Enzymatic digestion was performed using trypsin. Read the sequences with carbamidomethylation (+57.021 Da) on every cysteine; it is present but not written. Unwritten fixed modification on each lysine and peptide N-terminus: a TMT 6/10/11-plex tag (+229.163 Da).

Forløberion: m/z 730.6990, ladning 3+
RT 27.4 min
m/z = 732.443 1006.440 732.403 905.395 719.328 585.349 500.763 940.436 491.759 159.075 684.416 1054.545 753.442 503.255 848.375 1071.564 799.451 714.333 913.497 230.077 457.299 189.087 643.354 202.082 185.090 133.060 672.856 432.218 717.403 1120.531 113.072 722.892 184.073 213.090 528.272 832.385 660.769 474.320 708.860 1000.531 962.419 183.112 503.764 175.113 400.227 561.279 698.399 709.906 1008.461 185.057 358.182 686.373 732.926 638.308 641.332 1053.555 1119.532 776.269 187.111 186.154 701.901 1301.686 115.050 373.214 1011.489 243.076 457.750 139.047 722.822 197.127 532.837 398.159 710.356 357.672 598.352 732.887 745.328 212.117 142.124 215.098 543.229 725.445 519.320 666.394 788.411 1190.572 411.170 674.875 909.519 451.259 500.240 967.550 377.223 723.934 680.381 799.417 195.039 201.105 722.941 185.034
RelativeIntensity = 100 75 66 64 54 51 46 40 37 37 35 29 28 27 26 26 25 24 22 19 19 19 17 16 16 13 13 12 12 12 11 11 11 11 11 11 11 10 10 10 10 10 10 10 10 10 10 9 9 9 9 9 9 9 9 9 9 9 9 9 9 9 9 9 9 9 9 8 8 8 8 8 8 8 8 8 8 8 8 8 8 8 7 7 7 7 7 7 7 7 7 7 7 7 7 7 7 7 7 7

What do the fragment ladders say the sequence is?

The neutral mass of the precursor (m/z 730.6990, 3+) is 2189.075 Da.

y fragments, read from the C-terminus, starting with one water and one proton (19.018):
y? 432.218: +413.200 = a gap of unknown composition
y? 503.255: +71.037 = A
y? 719.328: +216.073 = a gap that may be D + T, or E + S (this step gives no order)
y? 848.375: +129.047 = E
y? 905.395: +57.020 = G
y? 1006.440: +101.045 = T
y? 1119.532: +113.092 = L/I
y? 1190.572: +71.040 = A
Between the last y ion and the whole peptide (MH+): 999.51 = a gap of unknown composition

From a start of one proton (1.007), the b ions read from the N-terminal end:
b2 457.299: +456.292 = a gap that may be A + R, or L/I + N, or Q + V, after taking off the terminal +229.16 (this step gives no order)
b3 585.349: +128.050 = Q
b4 684.416: +99.067 = V
b5 799.451: +115.035 = D
b6 913.497: +114.046 = N
b7 1000.531: +87.034 = S
b8 1071.564: +71.033 = A

What the steps support is {456.292}QVDNSALTGE{216.073}A{413.200}; they leave the rest open. L is written for L/I.

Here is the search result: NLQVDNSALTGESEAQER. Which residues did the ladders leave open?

Gap 456.292 -> [+229.1629]-NL (456.290)
Gap 216.073 -> SE (216.075)
Gap 413.200 -> QER (413.202)
The peptide's calculated mass is 2189.076 Da.

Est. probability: 0.99
Peak assignments: 432.218 -> y3, 457.299 -> b2, 503.255 -> y4, 585.349 -> b3, 684.416 -> b4, 719.328 -> y6, 745.328 -> y14-NH3(2+), 799.451 -> b5, 848.375 -> y7, 905.395 -> y8, 913.497 -> b6, 1000.531 -> b7, 1006.440 -> y9, 1053.555 -> b8-H2O, 1054.545 -> b8-NH3, 1071.564 -> b8, 1119.532 -> y10, 1120.531 -> y10 isotope, 1190.572 -> y11